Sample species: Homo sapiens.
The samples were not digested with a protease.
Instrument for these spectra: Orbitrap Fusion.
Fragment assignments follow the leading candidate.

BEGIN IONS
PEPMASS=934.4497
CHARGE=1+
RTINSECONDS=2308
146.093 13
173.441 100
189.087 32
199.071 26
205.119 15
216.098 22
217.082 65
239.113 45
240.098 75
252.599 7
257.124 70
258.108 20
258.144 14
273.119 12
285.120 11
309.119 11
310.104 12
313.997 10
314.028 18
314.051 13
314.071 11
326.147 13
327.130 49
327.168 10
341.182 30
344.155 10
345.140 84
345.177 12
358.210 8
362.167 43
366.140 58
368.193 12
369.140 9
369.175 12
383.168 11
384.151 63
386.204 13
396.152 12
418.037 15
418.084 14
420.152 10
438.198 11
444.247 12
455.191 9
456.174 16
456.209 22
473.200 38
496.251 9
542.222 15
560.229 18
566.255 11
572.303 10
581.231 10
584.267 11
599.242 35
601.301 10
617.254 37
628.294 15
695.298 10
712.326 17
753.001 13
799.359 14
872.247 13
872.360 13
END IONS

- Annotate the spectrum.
  205.119 (y2+ +SV) | 217.082 (b2+ +SE) | 345.140 (b3+ +Q) | 473.200 (b4+ +Q) | 560.229 (b5+ +S) | 617.254 (b6+ +G) | 444.247 (y5-H2O+) | 572.303 (y6-H2O+) | 455.191 (b4-H2O+) | 456.174 (b4-NH3+) | 542.222 (b5-H2O+) | 599.242 (b6-H2O+) | 712.326 (b7-H2O+) | 799.359 (b8-H2O+) | 189.087 (a2+) | 258.144 (int SGL) | 273.119 (int QSG) | 326.147 (int QQS-H2O) | 344.155 (int QQS) | 345.177 (int SGLS) | 386.204 (int QSGL)

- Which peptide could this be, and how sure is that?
  SEQQSGLSV (99%)

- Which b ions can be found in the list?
  b2, b3, b4, b5 and b6.

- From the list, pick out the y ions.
  y2.

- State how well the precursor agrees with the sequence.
  Error +2.2 ppm vs. calculated m/z 934.4476.